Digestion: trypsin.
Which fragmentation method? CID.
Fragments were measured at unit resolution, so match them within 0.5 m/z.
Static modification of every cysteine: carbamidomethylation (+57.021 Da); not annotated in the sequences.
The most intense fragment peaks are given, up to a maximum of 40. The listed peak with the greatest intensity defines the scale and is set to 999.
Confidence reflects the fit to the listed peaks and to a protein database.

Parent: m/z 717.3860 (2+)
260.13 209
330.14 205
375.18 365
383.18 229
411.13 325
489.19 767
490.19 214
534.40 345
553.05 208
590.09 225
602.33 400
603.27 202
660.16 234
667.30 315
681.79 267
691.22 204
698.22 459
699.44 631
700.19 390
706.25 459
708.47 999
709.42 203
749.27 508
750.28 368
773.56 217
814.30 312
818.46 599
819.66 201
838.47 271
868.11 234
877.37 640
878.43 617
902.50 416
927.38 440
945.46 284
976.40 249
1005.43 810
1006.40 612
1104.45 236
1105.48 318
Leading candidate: ESIVQQFINDLK
Estimated probability: 99%
Modifications: none; Chemical formula: C64H104N16O21; Error: +0.9 ppm; Explained intensity: 50%; Cleavages seen: 8 of 11; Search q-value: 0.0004; Observed mass: 1432.757 Da
Peak annotations:
260.13 → y_2
330.14 → b_3
375.18 → y_3
411.13 → b_4-H2O
489.19 → y_4
490.19 → y_4 isotope
553.05 → y_9^2+
602.33 → y_5
603.27 → y_5 isotope
667.30 → b_6-H2O
708.47 → prec-H2O^2+
749.27 → y_6
814.30 → b_7-H2O
877.37 → y_7
945.46 → b_8
1005.43 → y_8
1006.40 → y_8 isotope
1104.45 → y_9